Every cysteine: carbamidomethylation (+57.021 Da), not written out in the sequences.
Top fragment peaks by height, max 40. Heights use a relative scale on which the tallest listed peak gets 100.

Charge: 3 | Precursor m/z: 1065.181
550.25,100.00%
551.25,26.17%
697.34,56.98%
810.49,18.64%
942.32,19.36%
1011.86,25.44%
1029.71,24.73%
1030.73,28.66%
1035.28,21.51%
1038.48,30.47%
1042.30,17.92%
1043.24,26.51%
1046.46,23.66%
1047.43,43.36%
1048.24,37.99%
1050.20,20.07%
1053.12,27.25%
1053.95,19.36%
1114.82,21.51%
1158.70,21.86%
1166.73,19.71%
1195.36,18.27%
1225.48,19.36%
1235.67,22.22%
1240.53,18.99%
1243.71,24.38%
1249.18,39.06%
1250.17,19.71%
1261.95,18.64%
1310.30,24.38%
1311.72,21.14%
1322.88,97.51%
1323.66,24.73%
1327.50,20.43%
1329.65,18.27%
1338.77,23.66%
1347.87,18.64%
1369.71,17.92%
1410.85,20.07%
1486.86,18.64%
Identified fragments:
550.25 y4
697.34 y5
810.49 y6
1329.65 y10
1338.77 b12
1249.18 b21^2
1322.88 b22^2
551.25 y4 M+1
Sequence: LPELFDLLLNAVFEYSCDDELFPFMR
Assignment confidence: 60%
Close rivals: -
Measured neutral mass: 3192.521 Da

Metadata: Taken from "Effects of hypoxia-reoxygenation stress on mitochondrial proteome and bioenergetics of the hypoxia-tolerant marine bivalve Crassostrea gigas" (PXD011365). The sample was sourced from Magallana gigas. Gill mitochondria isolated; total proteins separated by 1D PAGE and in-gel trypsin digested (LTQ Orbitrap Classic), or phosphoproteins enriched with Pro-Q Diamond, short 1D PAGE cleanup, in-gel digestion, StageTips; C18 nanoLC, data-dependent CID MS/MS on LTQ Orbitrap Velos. The protein sample was treated with trypsin for digestion. Fragment masses are of low resolution, good to about 0.5 m/z.